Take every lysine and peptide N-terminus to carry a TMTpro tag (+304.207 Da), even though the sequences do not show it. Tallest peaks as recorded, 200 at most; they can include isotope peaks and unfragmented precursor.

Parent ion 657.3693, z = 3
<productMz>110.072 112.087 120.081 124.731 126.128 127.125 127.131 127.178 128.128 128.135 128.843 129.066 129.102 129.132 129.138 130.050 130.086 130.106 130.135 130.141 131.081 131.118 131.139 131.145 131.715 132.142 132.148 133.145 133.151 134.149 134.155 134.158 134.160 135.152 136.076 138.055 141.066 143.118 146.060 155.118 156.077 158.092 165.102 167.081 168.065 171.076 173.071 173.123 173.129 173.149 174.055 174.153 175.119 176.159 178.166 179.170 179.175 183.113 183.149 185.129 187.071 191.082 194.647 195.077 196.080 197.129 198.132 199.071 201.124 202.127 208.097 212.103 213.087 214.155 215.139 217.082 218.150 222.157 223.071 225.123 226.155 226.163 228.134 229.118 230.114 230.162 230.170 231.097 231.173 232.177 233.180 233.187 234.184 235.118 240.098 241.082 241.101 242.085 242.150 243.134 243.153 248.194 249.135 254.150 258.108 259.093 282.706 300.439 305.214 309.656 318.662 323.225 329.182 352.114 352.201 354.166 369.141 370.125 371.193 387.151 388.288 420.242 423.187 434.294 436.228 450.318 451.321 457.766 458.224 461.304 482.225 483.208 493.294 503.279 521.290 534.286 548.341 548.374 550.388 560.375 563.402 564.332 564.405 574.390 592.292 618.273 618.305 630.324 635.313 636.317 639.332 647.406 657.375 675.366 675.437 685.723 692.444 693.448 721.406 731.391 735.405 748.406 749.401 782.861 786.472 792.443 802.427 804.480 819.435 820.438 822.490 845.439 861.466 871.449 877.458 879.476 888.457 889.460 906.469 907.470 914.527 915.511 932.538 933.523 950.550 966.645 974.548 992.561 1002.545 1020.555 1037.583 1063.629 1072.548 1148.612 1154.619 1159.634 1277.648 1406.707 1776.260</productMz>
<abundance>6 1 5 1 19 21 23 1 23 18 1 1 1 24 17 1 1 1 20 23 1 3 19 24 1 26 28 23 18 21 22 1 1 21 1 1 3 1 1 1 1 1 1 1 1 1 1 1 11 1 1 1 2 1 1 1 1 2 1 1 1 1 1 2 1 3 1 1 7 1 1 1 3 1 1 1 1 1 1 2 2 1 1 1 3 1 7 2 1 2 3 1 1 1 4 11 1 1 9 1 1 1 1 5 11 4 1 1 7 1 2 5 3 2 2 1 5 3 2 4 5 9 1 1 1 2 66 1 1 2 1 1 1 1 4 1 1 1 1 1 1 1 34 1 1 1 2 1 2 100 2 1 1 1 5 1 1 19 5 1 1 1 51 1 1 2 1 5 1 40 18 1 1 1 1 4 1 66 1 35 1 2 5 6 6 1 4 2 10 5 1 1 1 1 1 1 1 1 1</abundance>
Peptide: DTDIASLQEELK, probability 99%
Theoretical neutral mass: 1969.0865 Da
Mass error: -0.2 ppm
Share of listed intensity explained: 88%
Bond coverage: 11 of 11
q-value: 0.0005
From protein: Sarcolemmal membrane-associated protein (SLMAP, Q14BN4)
Protein positions: 599-610
Order not fixed by the main ion series: none
Fragment annotation:
m/z 636.32: b3
m/z 889.46: b6-H2O
m/z 451.32: y1
m/z 749.40: b4
m/z 820.44: b5
m/z 907.47: b6
m/z 564.41: y2
m/z 132.15: tag reporter
m/z 132.14: tag reporter
m/z 129.13: tag reporter
m/z 131.15: tag reporter
m/z 127.13: tag reporter
m/z 130.14: tag reporter
m/z 133.15: tag reporter
m/z 128.13: tag reporter
m/z 134.16: tag reporter
m/z 135.15: tag reporter
m/z 134.15: tag reporter
m/z 127.13: tag reporter
m/z 130.14: tag reporter
m/z 693.45: y3
m/z 126.13: tag reporter
m/z 131.14: tag reporter
m/z 133.15: tag reporter
m/z 128.14: tag reporter
m/z 822.49: y4
m/z 129.14: tag reporter
m/z 173.13: internal-SL-CO
m/z 241.08: internal-EE-H2O
m/z 258.11: internal-QE
m/z 1002.55: b7-H2O
m/z 420.24: b1
m/z 242.15: internal-LQ
m/z 201.12: internal-SL
m/z 305.21: whole tag
m/z 933.52: y5-NH3
m/z 950.55: y5
m/z 675.44: y3-H2O
m/z 1020.56: b7
m/z 932.54: y5-H2O
m/z 721.41: a4
m/z 804.48: y4-H2O
m/z 369.14: internal-QEE-H2O
m/z 387.15: internal-QEE
m/z 240.10: internal-QE-H2O
m/z 259.09: internal-EE
m/z 521.29: b2
m/z 879.48: a6
m/z 230.11: internal-QE-CO
m/z 329.18: internal-SLQ
m/z 792.44: a5
m/z 992.56: a7
m/z 371.19: internal-LQE
m/z 618.31: b3-H2O
m/z 231.10: internal-EE-CO
m/z 225.12: internal-EL-H2O
m/z 183.11: internal-SL-H2O
m/z 282.71: y2^2+
m/z 215.14: internal-EL-CO
m/z 731.39: b4-H2O
m/z 1148.61: b8
m/z 434.29: y1-NH3
m/z 802.43: b5-H2O
m/z 458.22: internal-SLQE
m/z 1063.63: y6
m/z 243.13: internal-EL
m/z 229.12: internal-DI
m/z 242.09: internal-EE-H2O isotope
m/z 226.16: y1^2+
m/z 503.28: b2-H2O
m/z 217.08: internal-TD
m/z 202.13: internal-SL isotope
m/z 214.16: internal-LQ-CO
m/z 199.07: internal-TD-H2O
m/z 493.29: a2
m/z 134.16: tag reporter
m/z 241.10: internal-QE-H2O isotope
m/z 134.16: tag reporter
m/z 1277.65: b9
m/z 243.15: internal-LQ isotope
m/z 1406.71: b10
m/z 185.13: internal-IA

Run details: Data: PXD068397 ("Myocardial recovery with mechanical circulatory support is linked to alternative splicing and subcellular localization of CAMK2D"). Sample: Homo sapiens. Enzyme: trypsin. Acquired on Q Exactive HF-X. Where isotope peaks gave a fragment's charge, it was converted to its singly charged m/z.